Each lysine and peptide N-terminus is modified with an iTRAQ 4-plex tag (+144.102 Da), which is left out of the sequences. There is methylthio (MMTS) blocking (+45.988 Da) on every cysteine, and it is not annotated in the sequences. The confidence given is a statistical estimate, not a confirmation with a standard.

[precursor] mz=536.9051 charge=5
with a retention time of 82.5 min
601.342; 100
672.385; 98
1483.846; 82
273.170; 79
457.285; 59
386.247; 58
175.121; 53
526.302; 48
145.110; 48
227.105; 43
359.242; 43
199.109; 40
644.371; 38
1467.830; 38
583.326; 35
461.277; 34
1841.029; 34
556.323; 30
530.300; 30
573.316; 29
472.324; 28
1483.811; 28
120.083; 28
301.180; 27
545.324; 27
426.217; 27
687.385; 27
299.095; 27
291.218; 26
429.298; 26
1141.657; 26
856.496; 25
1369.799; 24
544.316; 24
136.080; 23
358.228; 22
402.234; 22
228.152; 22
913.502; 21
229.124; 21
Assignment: QLASGAAPEVEPGRDKNTVIALR
Match probability: 99%
Also possible: -
Modifications: only the fixed ones
Calculated mass: 2679.4911 Da
Share of listed intensity explained: 53%
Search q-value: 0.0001
Measured neutral mass: 2679.489 Da
Fragment annotation: 145.110 -> tag ion | 175.121 -> y1 | 228.152 -> y4-17^2 | 273.170 -> b1 | 359.242 -> y3 | 386.247 -> b2 | 429.298 -> a3 | 457.285 -> b3 | 472.324 -> y4 | 526.302 -> b4-18 | 544.316 -> b4 | 583.326 -> b5-18 | 601.342 -> b5 | 672.385 -> b6 | 856.496 -> y14^2 | 1369.799 -> y11-17 | 1841.029 -> y15

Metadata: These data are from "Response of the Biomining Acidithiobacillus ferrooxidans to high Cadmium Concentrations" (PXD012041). The sample analysed here came from Acidithiobacillus ferrooxidans ATCC 53993. Sample conditions: strain: ATCC 53993; material: cells; itraq mix: control (114), adapted to 100 mM CdSO4 (115), 60 min shock in 75 mM CdSO4 (116). For digestion, trypsin was used. Measurements were performed with TripleTOF 5600 as the instrument.